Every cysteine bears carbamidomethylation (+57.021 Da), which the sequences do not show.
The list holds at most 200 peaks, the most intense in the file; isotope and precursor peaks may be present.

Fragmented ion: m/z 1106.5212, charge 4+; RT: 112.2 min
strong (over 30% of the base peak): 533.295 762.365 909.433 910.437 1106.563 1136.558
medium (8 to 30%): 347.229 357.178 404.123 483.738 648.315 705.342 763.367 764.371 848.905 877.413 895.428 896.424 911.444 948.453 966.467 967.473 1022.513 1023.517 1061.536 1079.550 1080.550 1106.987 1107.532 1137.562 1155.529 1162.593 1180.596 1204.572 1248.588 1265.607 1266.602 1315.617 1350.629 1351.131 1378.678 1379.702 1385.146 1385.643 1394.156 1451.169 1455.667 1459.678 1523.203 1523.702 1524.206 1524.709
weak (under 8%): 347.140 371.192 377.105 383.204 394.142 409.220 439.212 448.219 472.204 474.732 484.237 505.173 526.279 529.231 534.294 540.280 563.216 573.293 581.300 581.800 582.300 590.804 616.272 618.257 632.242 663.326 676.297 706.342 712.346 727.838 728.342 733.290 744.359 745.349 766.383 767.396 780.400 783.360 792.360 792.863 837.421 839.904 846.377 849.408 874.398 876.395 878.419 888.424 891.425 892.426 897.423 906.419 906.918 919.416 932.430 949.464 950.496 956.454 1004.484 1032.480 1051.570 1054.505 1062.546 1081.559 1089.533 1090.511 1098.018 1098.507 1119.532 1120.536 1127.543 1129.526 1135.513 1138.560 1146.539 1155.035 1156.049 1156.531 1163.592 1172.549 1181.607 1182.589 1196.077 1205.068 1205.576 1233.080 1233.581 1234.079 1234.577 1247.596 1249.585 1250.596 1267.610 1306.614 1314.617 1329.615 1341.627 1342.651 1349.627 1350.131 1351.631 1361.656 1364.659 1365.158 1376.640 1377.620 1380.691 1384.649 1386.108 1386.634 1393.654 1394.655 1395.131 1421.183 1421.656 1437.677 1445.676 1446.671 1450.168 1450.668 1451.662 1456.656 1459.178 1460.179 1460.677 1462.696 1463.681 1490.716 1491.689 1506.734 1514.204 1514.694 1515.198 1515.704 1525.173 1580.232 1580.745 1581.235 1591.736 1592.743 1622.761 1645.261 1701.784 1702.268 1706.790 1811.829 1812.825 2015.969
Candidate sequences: {"EPRPNSVDALTCDQLDVNFHVGYASMQLENLFGGDGELSK": 0.99}
Formula: C190H292N52O66S2 | Explained intensity: 73% | Cleavages seen: 26 of 39 | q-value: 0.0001 | Protein's organism: Bombyx mori | Precursor neutral mass: 4422.056 Da | Order taken from the database: E1-R3, P4-V7, C12-D13, V17-H20, A24-S25, G36-E37, L38-K40
Identified fragments:
mz,ion
909.433,y9
762.365,y8
910.437,y9 M+1
1136.558,y11
533.295,y5
763.367,y8 M+1
1079.550,b10
1265.607,y12
705.342,y7
895.428,b8
966.467,b9
1022.513,y10
1137.562,y11 M+1
1523.702,b27²⁺ M+1
347.229,y3
1378.678,y13
1524.206,b27²⁺ M+2
1266.602,y12 M+1
1061.536,b10-H2O
1180.596,b11
357.178,internal DQL
1080.550,b10 M+1
967.473,b9 M+1
1459.678,b26²⁺ M+1
483.738,b9²⁺
1455.667,b13
1385.146,b25-H2O²⁺ M+1
948.453,b9-H2O
1524.709,b27²⁺ M+3
648.315,y6
1385.643,b25-H2O²⁺ M+2
1162.593,b11-H2O
911.444,y9 M+2
877.413,b8-H2O
1023.517,y10 M+1
896.424,b8 M+1
1248.588,y12-NH3
404.123,internal CDQ
1204.572,b21²⁺
1394.156,b25²⁺ M+1
848.905,b15²⁺
764.371,y8 M+2
1155.529,b20²⁺ M+1
1451.169,b26-H2O²⁺ M+2
1523.203,b27²⁺
505.173,internal TCDQ
706.342,y7 M+1
1459.178,b26²⁺
581.800,b11-H2O²⁺
1394.655,b25²⁺ M+2
1062.546,b10-H2O M+1
1181.607,b11 M+1
1163.592,b11-H2O M+1
1514.694,b27-H2O²⁺ M+1
780.400,b7
582.300,b11-H2O²⁺ M+1
1460.179,b26²⁺ M+2
1384.649,b25-H2O²⁺
1205.068,b21²⁺ M+1
792.360,b14²⁺
1314.617,b23²⁺
1450.668,b26-H2O²⁺ M+1
891.425,y9-H2O
484.237,b9²⁺ M+1
534.294,y5 M+1
849.408,b15²⁺ M+1
540.280,b10²⁺
1233.581,b22²⁺ M+1
1155.035,b20²⁺
1460.677,b26²⁺ M+3
792.863,b14²⁺ M+1
1515.704,b27-H2O²⁺ M+3
1811.829,b16
1515.198,b27-H2O²⁺ M+2
1119.532,y11-NH3
1205.576,b21²⁺ M+2
1138.560,y11 M+2
1267.610,y12 M+2
1341.627,b24-NH3²⁺
1450.168,b26-H2O²⁺
1234.577,b22²⁺ M+3
590.804,b11²⁺
347.140,internal SMQ
1249.585,y12-NH3 M+1
1393.654,b25²⁺
728.342,b13²⁺
1081.559,b10 M+2
744.359,y8-H2O
1451.662,b26-H2O²⁺ M+3
1247.596,y12-H2O
439.212,b8-H2O²⁺
783.360,b14-H2O²⁺
949.464,b9-H2O M+1
906.419,b16²⁺
1514.204,b27-H2O²⁺
448.219,b8²⁺
1812.825,b16 M+1
383.204,b3
1250.596,y12-NH3 M+2
1506.734,y14
663.326,b6-H2O
839.904,b15-H2O²⁺
472.204,internal DQLD
897.423,b8 M+2
906.918,b16²⁺ M+1
474.732,b9-H2O²⁺
1234.079,b22²⁺ M+2
878.419,b8-H2O M+1
1120.536,y11-NH3 M+1
1361.656,y13-NH3
1233.080,b22²⁺
1146.539,b20-NH3²⁺
892.426,y9-H2O M+1
1706.790,y16-H2O
2015.969,y19
1306.614,y24²⁺
371.192,internal QLE

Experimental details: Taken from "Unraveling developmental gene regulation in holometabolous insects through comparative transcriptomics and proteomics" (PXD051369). The sample analysed here came from Bombyx mori. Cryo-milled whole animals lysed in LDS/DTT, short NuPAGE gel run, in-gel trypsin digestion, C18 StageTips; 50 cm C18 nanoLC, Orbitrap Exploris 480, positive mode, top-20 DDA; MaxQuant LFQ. Cleavage enzyme: trypsin. For these measurements the instrument was Orbitrap Exploris 480 and fragmentation was done by HCD.